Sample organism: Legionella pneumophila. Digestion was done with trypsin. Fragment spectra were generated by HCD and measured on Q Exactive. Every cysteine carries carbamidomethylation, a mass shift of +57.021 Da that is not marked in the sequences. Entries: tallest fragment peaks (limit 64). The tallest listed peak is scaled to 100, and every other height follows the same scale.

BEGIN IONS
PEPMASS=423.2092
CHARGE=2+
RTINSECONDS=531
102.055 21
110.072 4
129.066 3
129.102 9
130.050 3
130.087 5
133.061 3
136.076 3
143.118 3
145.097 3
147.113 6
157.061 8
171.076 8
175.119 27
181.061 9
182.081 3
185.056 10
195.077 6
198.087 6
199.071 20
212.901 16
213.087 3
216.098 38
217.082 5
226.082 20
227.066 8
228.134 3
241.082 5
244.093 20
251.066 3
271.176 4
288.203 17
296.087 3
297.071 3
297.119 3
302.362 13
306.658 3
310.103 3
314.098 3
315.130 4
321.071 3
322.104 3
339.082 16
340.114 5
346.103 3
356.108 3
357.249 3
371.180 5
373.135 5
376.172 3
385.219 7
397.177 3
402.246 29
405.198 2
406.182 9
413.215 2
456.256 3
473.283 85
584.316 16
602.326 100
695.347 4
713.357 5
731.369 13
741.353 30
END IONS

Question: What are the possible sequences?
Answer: NEEANIR
Confidence: confident, 99%

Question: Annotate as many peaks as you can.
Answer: {"175.119": "y1", "288.203": "y2", "402.246": "y3", "473.283": "y4", "602.326": "y5", "731.369": "y6", "244.093": "b2", "373.135": "b3", "271.176": "y2-NH3", "385.219": "y3-NH3", "456.256": "y4-NH3", "584.316": "y5-H2O", "713.357": "y6-H2O", "226.082": "b2-H2O", "227.066": "b2-NH3", "356.108": "b3-NH3", "216.098": "a2", "228.134": "internal-NI", "297.119": "internal-EAN-H2O", "315.130": "internal-EAN", "102.055": "immonium E"}

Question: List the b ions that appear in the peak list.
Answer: b2 and b3.

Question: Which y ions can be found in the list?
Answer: y1, y2, y3, y4, y5 and y6.